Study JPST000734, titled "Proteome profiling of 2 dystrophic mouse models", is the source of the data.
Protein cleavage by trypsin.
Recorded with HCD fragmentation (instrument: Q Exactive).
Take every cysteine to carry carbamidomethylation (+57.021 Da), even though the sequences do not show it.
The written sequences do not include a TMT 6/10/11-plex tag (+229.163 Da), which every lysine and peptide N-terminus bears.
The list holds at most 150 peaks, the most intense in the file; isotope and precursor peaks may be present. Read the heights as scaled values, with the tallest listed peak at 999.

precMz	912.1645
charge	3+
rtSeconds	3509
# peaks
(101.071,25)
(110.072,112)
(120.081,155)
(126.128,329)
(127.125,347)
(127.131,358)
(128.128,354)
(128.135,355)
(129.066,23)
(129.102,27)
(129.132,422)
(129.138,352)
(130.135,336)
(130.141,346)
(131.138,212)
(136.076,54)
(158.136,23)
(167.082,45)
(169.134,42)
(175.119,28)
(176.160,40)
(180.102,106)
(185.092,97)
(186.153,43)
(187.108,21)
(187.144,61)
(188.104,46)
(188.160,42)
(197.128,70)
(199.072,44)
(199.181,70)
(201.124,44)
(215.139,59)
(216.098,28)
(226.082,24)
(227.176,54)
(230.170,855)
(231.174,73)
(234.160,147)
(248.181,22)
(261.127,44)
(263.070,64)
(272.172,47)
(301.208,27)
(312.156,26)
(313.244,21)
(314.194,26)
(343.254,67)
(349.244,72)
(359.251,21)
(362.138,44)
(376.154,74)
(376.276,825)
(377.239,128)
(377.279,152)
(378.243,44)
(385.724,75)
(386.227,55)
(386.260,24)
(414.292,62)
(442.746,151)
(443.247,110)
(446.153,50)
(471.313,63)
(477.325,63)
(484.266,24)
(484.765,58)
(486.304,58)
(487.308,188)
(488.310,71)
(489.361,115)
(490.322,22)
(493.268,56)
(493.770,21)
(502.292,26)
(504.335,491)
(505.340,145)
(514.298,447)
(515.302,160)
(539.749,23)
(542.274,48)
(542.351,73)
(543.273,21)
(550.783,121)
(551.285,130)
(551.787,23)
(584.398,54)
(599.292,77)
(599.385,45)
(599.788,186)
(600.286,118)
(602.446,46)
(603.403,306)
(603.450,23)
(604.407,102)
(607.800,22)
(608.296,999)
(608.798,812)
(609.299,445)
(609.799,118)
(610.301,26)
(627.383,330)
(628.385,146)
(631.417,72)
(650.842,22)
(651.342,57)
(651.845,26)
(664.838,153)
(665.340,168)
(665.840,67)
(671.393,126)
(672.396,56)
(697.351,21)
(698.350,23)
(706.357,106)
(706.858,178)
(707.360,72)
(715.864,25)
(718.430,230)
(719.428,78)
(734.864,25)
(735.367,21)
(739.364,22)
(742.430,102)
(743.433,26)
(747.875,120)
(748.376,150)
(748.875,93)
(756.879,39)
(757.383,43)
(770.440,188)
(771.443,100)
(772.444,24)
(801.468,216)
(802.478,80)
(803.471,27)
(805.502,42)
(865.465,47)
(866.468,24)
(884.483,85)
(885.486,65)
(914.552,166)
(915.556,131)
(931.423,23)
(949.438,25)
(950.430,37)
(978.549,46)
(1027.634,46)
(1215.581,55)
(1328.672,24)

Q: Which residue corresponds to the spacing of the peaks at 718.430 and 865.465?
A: Taking the difference yields 147.035, in agreement with methionine (M) with oxidation, residue mass 147.035.

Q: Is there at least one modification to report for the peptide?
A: Yes, the peptide bears methylation on E4 and oxidation on M15.

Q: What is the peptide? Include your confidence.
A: FHIE[+14.0157]NTDDLTTLIIM[+15.9949]DVQK
Estimated confidence: probable, 90%

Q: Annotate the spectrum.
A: immonium Q (101.071); immonium H (110.072); immonium F (120.081); reporter (126.128); reporter (127.125); reporter (127.131); reporter (128.128); reporter (128.135); reporter (129.132); reporter (129.138); reporter (130.135); reporter (130.141); reporter (131.138); internal LT-CO (187.144); internal NT-CO (188.104); internal LT-H2O (197.128); internal LI-CO (199.181); internal LT (215.139); internal NT (216.098); internal LI (227.176); whole tag (230.170); whole tag isotope (231.174); internal IM[+15.9949] (261.127); internal M[+15.9949]D (263.070); b3^2 (314.194); a1 (349.244); y1-NH3 (359.251); internal M[+15.9949]DV (362.138); internal IM[+15.9949]D (376.154); y1 (376.276); b1 (377.239); y1 isotope (377.279); b1 isotope (378.243); b4^2 (385.724); b4^2 isotope (386.227); b5^2 (442.746); b5^2 isotope (443.247); internal NTDD (446.153); b6-H2O^2 (484.266); a2 (486.304); y2-NH3 (487.308); y2-NH3 isotope (488.310); b6^2 (493.268); b6^2 isotope (493.770); y2 (504.335); y2 isotope (505.340); b2 (514.298); b2 isotope (515.302); b7-NH3^2 (542.274); b7^2 (550.783); b7^2 isotope (551.285); b7^2 2nd isotope (551.787); b8-H2O^2 (599.292); a3 (599.385); b8-NH3^2 (599.788); b8-NH3^2 isotope (600.286); y3 (603.403); y3 isotope (604.407); b8^2 (608.296); b8^2 isotope (608.798); b8^2 2nd isotope (609.299); b8^2 3rd isotope (609.799); b3 (627.383); b3 isotope (628.385); b9^2 (664.838); b9^2 isotope (665.340); b9^2 2nd isotope (665.840); b10-H2O^2 (706.357); b10-H2O^2 isotope (706.858); b10-H2O^2 2nd isotope (707.360); y4 (718.430); y4 isotope (719.428); b11-H2O^2 (756.879); b11-H2O^2 isotope (757.383); b4 (770.440); b4 isotope (771.443); b4 2nd isotope (772.444); y5-CH4SO (801.468); y5-CH4SO isotope (802.478); y5 (865.465); y5 isotope (866.468); b5 (884.483); b5 isotope (885.486); y6-CH4SO (914.552); y6-CH4SO isotope (915.556); y6 (978.549); y7-CH4SO (1027.634); b8 (1215.581); b9 (1328.672)